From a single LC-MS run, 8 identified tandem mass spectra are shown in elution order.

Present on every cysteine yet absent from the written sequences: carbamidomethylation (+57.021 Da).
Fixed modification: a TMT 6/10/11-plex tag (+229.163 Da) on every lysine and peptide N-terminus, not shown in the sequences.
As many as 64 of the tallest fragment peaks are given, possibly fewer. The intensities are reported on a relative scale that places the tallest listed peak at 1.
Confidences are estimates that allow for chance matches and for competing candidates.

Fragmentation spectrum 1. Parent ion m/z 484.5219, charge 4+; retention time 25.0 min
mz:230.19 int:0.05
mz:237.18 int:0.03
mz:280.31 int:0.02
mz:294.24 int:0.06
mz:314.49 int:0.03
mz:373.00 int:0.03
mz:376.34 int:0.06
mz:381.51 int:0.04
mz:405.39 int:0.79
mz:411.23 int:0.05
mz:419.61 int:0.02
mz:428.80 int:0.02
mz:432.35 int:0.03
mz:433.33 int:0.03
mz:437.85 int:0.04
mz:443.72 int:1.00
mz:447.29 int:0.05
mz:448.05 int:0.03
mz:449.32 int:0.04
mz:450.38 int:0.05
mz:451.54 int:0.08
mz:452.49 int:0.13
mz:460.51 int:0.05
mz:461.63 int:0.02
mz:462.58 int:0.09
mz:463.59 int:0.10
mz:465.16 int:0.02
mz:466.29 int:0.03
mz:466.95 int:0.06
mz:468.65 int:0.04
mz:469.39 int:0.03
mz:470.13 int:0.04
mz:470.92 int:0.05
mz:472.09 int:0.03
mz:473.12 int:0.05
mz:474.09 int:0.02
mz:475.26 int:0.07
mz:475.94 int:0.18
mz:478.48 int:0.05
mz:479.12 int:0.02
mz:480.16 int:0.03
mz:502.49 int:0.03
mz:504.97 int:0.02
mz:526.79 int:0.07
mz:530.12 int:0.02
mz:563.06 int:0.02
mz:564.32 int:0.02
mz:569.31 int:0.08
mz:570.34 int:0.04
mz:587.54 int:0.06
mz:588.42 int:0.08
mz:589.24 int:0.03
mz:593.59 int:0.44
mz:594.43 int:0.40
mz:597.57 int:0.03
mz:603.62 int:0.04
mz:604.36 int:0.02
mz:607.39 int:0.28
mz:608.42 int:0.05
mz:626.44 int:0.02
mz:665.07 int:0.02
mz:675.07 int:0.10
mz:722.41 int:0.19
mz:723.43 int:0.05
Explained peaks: 376.34: y1 +K, 447.29: y2 +A, 607.39: y3 +C, 722.41: y4 +D, 675.07: y8(2+), 405.39: b7(3+), 443.72: b8(3+) +D, 608.42: y3+i
Assignment: SRNPGKDDCAK
Probability: 0.99
Calculated monoisotopic mass: 1934.0612 Da | Share of listed intensity explained: 43% | Backbone bonds with an ion: 5 of 10

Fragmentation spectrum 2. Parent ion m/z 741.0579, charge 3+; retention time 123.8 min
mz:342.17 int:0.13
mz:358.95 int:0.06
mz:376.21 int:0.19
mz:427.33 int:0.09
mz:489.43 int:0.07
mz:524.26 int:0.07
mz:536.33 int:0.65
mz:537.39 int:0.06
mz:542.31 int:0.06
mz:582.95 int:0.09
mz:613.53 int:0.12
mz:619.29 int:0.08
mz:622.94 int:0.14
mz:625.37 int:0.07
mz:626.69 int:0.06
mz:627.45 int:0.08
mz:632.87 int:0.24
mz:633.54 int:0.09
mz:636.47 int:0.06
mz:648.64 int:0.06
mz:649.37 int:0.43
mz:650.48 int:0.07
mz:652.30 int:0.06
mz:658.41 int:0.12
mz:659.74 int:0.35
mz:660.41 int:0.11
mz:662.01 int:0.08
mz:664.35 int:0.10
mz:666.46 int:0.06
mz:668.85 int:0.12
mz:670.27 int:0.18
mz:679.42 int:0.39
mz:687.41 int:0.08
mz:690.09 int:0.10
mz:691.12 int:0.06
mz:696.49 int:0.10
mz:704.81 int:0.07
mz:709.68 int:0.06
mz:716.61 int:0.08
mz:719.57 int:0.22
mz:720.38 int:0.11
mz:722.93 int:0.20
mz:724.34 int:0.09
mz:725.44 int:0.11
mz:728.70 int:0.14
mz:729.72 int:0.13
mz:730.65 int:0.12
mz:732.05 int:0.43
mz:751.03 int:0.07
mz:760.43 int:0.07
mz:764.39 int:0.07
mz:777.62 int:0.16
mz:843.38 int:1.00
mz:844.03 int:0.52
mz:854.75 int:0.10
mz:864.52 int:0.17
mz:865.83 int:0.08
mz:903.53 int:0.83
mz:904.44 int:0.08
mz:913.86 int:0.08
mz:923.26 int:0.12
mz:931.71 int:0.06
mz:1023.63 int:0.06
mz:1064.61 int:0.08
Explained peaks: 376.21: y1 +K, 536.33: y2 +C, 649.37: y3 +L, 777.62: y4 +Q, 864.52: y5 +S, 489.43: y6(2+) +I, 659.74: y9(2+) +PED, 716.61: y10(2+) +L, 903.53: b6, 622.94: b9(2+) +PED, 679.42: b10(2+) +I, 722.93: b11(2+) +S, 843.38: b13(2+) +QL, 760.43: y4-NH3, 537.39: y2+i, 650.48: y3+i, 904.44: b6+i
Assignment: CADLTLPEDISQLCK
Probability: 0.99
Calculated monoisotopic mass: 2220.1536 Da | Share of listed intensity explained: 49% | Backbone bonds with an ion: 8 of 14

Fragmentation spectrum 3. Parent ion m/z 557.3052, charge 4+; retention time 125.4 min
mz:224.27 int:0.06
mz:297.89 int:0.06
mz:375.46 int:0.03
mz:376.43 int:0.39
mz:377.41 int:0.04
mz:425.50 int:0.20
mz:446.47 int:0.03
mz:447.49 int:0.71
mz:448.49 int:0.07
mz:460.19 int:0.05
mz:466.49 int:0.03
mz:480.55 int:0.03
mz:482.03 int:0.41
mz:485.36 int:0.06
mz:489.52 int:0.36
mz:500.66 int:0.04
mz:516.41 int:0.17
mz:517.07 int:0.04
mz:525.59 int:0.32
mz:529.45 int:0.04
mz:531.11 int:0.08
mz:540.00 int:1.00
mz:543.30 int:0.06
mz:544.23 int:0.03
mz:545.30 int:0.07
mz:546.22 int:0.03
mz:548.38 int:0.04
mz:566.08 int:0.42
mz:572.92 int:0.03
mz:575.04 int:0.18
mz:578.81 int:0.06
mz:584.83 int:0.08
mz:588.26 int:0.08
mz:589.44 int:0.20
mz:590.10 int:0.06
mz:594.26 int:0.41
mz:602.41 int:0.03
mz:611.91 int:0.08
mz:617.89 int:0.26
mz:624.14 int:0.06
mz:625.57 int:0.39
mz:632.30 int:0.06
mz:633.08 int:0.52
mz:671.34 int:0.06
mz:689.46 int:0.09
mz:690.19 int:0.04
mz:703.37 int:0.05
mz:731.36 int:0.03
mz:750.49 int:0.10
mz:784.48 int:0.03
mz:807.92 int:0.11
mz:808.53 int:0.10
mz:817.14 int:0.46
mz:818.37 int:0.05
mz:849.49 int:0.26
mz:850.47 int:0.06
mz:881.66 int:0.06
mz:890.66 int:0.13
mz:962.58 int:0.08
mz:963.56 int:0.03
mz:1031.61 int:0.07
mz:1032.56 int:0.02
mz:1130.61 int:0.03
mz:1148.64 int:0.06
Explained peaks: 376.43: y1 +K, 447.49: y2 +A, 594.26: y3 +F, 489.52: y7(2+), 540.00: y8(2+) +T, 589.44: y9(2+) +V, 633.08: y10(2+) +S, 689.46: y11(2+) +L, 750.49: b4, 849.49: b5 +V, 425.50: b5(2+), 962.58: b6 +L, 482.03: b6(2+), 525.59: b7(2+) +S, 1148.64: b8 +V, 575.04: b8(2+), 625.57: b9(2+) +T, 817.14: b13(2+), 890.66: b14(2+) +F, 1031.61: b7-H2O, 566.08: b8-H2O(2+), 807.92: b13-H2O(2+), 377.41: y1+i, 448.49: y2+i, 850.47: b5+i, 963.56: b6+i, 1032.56: b7-H2O+i
Assignment: VYEEVLSVTPNDGFAK
Probability: 0.99
Calculated monoisotopic mass: 2225.1985 Da | Share of listed intensity explained: 77% | Backbone bonds with an ion: 9 of 15

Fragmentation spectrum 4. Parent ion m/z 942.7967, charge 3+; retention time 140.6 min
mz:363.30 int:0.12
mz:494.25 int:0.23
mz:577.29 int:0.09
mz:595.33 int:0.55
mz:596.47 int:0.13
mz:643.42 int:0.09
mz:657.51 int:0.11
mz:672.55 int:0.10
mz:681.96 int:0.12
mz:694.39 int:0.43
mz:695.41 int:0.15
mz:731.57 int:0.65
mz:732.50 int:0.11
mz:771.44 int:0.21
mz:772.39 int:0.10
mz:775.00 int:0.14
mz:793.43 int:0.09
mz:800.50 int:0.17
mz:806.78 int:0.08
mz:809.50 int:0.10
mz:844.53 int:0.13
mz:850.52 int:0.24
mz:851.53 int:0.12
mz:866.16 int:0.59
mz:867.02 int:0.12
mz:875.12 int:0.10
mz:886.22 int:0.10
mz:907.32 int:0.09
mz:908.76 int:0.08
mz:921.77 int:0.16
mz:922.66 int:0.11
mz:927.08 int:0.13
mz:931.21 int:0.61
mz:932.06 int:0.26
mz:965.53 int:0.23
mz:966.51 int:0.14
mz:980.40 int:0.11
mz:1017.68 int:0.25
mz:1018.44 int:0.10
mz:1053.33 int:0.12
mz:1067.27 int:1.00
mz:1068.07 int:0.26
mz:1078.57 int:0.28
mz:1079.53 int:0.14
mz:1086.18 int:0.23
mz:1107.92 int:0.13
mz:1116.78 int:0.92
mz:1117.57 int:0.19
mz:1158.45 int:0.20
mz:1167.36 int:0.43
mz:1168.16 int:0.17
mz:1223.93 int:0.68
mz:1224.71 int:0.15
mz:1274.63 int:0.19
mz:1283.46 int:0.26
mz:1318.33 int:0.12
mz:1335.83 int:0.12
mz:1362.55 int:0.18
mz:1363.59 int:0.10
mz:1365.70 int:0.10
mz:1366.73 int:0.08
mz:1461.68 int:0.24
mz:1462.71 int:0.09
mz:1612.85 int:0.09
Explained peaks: 363.30: y3 +TSR, 494.25: y4 +M, 595.33: y5 +T, 694.39: y6 +V, 793.43: y7 +V, 850.52: y8 +G, 965.53: y9 +D, 1078.57: y10 +L, 1365.70: y13 +SSL, 643.42: b4, 771.44: b5 +Q, 1362.55: b10, 1461.68: b11 +V, 731.57: b11(2+), 775.00: b12(2+) +S, 875.12: b14(2+) +SL, 931.21: b15(2+) +L, 1017.68: b17(2+) +DG, 1067.27: b18(2+) +V, 1116.78: b19(2+) +V, 1167.36: b20(2+) +T, 1283.46: b22(2+) +MT, 577.29: y5-H2O, 809.50: b13-H2O(2+), 866.16: b14-H2O(2+), 1223.93: b21-H2O(2+), 596.47: y5+i, 695.41: y6+i, 772.39: b5+i, 851.53: y8+i, 966.51: y9+i, 1079.53: y10+i, 1363.59: b10+i, 1366.73: y13+i, 1462.71: b11+i
Assignment: AENVQSCDTQVSSLLDGVVTMTSR
Probability: 0.99
Calculated monoisotopic mass: 2825.3738 Da | Share of listed intensity explained: 71% | Backbone bonds with an ion: 14 of 23

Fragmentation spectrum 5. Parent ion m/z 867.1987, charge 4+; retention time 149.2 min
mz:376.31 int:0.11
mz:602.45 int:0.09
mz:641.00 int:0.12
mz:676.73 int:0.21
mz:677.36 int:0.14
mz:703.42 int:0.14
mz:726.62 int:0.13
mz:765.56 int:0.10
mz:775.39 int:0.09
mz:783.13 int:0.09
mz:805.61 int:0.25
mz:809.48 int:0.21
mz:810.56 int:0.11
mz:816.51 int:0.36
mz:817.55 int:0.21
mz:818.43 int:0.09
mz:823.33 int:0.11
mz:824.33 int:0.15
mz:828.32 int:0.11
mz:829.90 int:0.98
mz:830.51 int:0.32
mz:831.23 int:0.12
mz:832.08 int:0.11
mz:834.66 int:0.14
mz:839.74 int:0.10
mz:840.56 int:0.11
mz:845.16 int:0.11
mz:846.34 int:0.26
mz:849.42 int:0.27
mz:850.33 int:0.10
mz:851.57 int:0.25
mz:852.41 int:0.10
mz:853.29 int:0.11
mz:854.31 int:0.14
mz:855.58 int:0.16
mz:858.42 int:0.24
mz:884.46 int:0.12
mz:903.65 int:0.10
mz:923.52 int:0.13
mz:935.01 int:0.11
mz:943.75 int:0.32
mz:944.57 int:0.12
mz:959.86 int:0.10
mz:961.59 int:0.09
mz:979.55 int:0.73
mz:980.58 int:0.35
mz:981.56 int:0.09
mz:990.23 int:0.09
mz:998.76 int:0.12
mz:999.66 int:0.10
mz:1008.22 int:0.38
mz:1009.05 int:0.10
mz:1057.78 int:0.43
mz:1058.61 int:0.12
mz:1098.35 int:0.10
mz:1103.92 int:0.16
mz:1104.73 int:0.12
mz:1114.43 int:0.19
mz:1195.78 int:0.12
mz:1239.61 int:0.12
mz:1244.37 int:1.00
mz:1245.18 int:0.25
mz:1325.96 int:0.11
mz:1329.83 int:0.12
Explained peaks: 809.48: y7, 923.52: y8 +N, 641.00: y9(2+) +K, 805.61: y12(2+) +EEA, 943.75: y14(2+) +FE, 1008.22: y15(2+) +E, 1057.78: y16(2+) +V, 1114.43: y17(2+) +I, 1195.78: y18(2+) +Y, 1244.37: y19(2+) +P, 829.90: y19(3+), 1325.96: y20(2+) +Y, 884.46: y20(3+), 703.42: b4, 816.51: b5 +L, 979.55: b6 +Y, 1239.61: b8 +PY, 961.59: b6-H2O, 855.58: b12-H2O(2+), 810.56: y7+i, 817.55: b5+i, 980.58: b6+i
Assignment: MVNELYPYIVEFEEEAKNPGLETHR
Probability: 0.99
Calculated monoisotopic mass: 3464.7692 Da | Share of listed intensity explained: 54% | Backbone bonds with an ion: 12 of 24

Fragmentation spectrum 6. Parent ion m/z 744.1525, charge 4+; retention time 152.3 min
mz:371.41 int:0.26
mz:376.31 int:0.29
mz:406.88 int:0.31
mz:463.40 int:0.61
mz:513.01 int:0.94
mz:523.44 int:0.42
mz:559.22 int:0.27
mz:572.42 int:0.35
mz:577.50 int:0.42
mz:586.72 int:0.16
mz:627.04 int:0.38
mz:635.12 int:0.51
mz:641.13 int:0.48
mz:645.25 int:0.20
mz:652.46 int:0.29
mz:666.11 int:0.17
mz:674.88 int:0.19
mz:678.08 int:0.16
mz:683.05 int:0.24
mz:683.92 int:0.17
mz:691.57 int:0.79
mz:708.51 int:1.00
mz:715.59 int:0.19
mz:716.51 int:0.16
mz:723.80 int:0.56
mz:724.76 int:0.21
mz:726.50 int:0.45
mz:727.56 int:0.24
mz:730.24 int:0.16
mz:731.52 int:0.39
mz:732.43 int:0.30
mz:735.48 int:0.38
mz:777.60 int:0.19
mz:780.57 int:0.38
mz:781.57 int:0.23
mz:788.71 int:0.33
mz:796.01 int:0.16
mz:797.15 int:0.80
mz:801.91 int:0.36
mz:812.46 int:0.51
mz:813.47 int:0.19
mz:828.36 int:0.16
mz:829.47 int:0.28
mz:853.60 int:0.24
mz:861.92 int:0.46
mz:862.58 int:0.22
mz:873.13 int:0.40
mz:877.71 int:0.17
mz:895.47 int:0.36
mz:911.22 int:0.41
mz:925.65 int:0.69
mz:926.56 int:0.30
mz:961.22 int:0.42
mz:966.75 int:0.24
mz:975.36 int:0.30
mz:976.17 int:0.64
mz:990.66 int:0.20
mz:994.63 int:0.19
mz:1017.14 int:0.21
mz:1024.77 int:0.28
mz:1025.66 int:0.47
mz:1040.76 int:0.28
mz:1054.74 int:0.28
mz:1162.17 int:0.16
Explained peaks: 376.31: y1 +K, 523.44: y2 +M(ox), 652.46: y3 +E, 895.47: y5 +NE, 994.63: y6 +V, 627.04: y8(2+) +EE, 797.15: y11(2+) +INL, 853.60: y12(2+) +I, 911.22: y13(2+) +D, 975.36: y14(2+) +E, 812.46: b6, 925.65: b7 +L, 1024.77: b8 +V, 691.57: b11(2+) +EDI, 861.92: b14(2+) +INL, 990.66: b16(2+) +EE, 796.01: b13-H2O(2+), 813.47: b6+i, 926.56: b7+i
Assignment: VNINAALVEDIINLEEVNEEM(ox)K
Probability: 0.99
Calculated monoisotopic mass: 2972.5782 Da | Share of listed intensity explained: 33% | Backbone bonds with an ion: 12 of 21

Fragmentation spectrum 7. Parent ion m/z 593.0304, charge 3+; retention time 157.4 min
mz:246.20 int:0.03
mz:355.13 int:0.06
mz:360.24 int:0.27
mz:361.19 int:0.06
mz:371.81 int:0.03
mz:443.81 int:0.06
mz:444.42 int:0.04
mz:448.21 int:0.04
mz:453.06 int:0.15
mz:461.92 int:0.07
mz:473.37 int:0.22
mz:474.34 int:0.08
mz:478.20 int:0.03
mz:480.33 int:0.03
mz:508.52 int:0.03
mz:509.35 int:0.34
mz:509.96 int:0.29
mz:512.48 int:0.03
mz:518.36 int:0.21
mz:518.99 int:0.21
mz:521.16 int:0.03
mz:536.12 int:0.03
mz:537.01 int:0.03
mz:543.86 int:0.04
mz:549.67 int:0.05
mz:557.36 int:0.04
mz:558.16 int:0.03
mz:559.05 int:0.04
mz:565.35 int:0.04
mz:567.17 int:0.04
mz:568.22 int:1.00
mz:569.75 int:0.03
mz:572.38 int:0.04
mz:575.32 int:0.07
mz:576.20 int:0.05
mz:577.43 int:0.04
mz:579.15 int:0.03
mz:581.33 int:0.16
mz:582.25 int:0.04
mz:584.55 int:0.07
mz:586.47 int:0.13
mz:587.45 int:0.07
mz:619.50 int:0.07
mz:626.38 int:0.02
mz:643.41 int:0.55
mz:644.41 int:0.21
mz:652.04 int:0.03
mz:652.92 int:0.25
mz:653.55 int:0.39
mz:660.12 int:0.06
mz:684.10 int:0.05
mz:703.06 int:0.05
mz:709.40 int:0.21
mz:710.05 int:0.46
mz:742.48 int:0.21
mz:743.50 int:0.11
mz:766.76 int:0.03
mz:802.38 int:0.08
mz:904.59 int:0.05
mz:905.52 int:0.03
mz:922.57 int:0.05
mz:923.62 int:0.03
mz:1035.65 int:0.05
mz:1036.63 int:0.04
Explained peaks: 246.20: y2 +AR, 360.24: y3 +N, 473.37: y4 +L, 586.47: y5 +L, 643.41: y6 +G, 742.48: y7 +V, 371.81: y7(2+), 444.42: b2 +LT, 557.36: b3 +I, 922.57: b6 +YTT, 1035.65: b7 +L, 518.36: b7(2+), 568.22: b8(2+) +V, 652.92: b10(2+) +GL, 626.38: y6-NH3, 904.59: b6-H2O, 509.35: b7-H2O(2+), 709.40: b11(2+) or y13-NH3(2+), 361.19: y3+i, 474.34: y4+i, 644.41: y6+i, 743.50: y7+i, 905.52: b6-H2O+i, 923.62: b6+i, 1036.63: b7+i
Assignment: LTIYTTLVGLLNAR
Probability: 0.99
Calculated monoisotopic mass: 1776.0712 Da | Share of listed intensity explained: 58% | Backbone bonds with an ion: 9 of 13

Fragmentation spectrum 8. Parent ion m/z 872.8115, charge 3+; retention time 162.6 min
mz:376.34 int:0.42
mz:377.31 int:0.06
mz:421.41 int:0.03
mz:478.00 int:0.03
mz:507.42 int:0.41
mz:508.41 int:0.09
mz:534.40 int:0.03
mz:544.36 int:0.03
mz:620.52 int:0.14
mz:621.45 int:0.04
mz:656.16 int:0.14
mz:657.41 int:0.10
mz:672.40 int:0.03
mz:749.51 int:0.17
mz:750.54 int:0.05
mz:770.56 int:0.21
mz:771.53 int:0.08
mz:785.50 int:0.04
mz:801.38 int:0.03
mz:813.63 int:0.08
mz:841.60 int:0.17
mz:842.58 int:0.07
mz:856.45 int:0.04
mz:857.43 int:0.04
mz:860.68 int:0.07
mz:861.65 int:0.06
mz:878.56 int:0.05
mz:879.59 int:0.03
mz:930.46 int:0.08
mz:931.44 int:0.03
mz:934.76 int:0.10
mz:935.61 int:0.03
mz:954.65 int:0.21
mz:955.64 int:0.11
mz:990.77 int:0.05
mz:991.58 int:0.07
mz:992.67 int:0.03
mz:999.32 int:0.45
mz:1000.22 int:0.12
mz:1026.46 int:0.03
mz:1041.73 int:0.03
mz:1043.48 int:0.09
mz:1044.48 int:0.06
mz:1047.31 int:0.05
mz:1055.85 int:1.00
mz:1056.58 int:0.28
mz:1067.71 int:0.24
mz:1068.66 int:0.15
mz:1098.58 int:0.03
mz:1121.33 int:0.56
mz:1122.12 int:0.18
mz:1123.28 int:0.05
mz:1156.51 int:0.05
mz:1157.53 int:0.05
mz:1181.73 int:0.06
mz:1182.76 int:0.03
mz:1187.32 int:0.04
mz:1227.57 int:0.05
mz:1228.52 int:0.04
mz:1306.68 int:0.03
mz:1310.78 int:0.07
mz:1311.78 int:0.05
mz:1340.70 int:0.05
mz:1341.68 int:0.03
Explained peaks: 376.34: y1 +K, 507.42: y2 +M, 620.52: y3 +L, 749.51: y4 +E, 878.56: y5 +E, 991.58: y6 +L, 1306.68: y9 +GEE, 544.36: b3 +NEA, 657.41: b4 +L, 770.56: b5 +I, 841.60: b6 +A, 954.65: b7 +L, 1067.71: b8 +L, 1181.73: b9 +N, 1310.78: b10 +E, 656.16: b10(2+), 813.63: b13(2+) +GEE, 934.76: b15(2+) +LE, 999.32: b16(2+) +E, 1055.85: b17(2+) +L, 1121.33: b18(2+) +M, 377.31: y1+i, 508.41: y2+i, 621.45: y3+i, 750.54: y4+i, 771.53: b5+i, 842.58: b6+i, 955.64: b7+i, 992.67: y6+i, 1068.66: b8+i, 1182.76: b9+i, 1311.78: b10+i
Assignment: NEALIALLNEGEELEELMK
Probability: 0.99
Calculated monoisotopic mass: 2615.4134 Da | Share of listed intensity explained: 75% | Backbone bonds with an ion: 14 of 18

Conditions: Source species: Homo sapiens. The proteins underwent trypsin digestion. The mass spectrometer used was Orbitrap Fusion Lumos, with CID as the fragmentation method. Expect fragment mass errors of up to 0.5 m/z.